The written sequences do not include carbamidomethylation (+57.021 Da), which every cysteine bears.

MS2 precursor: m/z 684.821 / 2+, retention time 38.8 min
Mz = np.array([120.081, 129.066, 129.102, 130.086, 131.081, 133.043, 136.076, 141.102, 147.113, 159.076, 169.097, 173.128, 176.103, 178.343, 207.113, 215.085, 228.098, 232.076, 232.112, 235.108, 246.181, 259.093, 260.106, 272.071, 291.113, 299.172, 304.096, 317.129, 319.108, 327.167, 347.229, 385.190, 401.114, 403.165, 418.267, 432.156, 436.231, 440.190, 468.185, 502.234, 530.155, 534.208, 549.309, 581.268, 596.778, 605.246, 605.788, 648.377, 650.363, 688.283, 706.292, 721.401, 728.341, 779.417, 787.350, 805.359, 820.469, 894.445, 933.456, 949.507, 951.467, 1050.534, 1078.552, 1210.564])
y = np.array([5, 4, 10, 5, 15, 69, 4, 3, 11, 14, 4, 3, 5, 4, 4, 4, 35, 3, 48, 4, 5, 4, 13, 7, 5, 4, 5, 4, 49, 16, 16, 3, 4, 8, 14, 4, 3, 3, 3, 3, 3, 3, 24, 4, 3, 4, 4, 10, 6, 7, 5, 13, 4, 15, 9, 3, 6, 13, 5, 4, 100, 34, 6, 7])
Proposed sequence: SACVGDMVMATVK
Assignment confidence: near certain
Modified residues: only the fixed ones
Intensity explained: 71%
Bond coverage: 11 of 12
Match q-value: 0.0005
Neutral mass: 1367.627 Da
Cleavage: one end was not made by the enzyme
Order not fixed by the main ion series: S1-A2
Annotated peaks: y(9) at 951.467, imm. C(cam) at 133.043, b(3) at 319.108, internal CV-CO at 232.112, y(10) at 1050.534, y(5) at 549.309, y(3) at 347.229, a(2) at 131.081, y(7) at 779.417, y(4) at 418.267, b(2) at 159.076, internal CV at 260.106, y(8) at 894.445, y(1) at 147.113, y(6) at 648.377, y(1)-H2O at 129.102, internal VGDM at 403.165, y(11) at 1210.564, y(2) at 246.181, a(3) at 291.113, internal GDM at 304.096, y(9)-H2O at 933.456, y(1)-NH3 at 130.086, y(11)++ at 605.788, internal CVGD at 432.156, internal CVG at 317.129, internal AC at 232.076, y(11)-H2O++ at 596.778

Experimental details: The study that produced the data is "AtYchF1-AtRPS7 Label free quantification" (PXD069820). Origin (species): Arabidopsis thaliana. Experimental condition: material: whole seedlings; time: 11 days old. The peptides come from proteins digested with trypsin. Data were collected with HCD fragmentation on Orbitrap Fusion Lumos.